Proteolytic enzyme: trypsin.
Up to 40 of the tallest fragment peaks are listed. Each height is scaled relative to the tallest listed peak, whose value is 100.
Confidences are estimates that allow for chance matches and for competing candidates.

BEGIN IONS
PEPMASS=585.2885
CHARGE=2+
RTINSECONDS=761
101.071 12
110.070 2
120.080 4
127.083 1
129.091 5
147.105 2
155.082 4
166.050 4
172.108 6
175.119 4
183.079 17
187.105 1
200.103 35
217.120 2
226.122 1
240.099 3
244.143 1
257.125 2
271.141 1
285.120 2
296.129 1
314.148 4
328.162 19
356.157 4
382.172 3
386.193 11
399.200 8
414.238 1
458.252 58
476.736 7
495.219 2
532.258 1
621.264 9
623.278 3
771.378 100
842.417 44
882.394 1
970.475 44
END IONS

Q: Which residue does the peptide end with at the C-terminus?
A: That is arginine (R).

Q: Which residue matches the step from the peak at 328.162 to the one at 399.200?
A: The peaks are 71.038 apart, matching alanine (A) with residue mass 71.037.

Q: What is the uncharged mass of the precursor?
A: 1168.562 Da, i.e. (m/z − 1.00728) × 2.

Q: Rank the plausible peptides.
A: {"AQQAPTDPWR": 0.99}

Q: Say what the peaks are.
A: {"175.12": "y1", "458.25": "y3", "771.38": "y6", "386.19": "y6^2+", "842.42": "y7", "970.48": "y8", "200.10": "b2", "328.16": "b3", "399.20": "b4", "476.74": "y8-H2O^2+", "183.08": "b2-NH3", "382.17": "b4-NH3", "172.11": "a2", "257.13": "QQ internal", "101.07": "imm. Q"}

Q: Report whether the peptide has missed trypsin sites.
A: No.

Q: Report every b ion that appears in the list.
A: b2, b3 and b4.

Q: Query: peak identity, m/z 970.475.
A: mz=970.475; ion=y8; description=the last 8 residues (QAPTDPWR), charge 1+

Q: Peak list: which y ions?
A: y1, y3, y6, y7 and y8.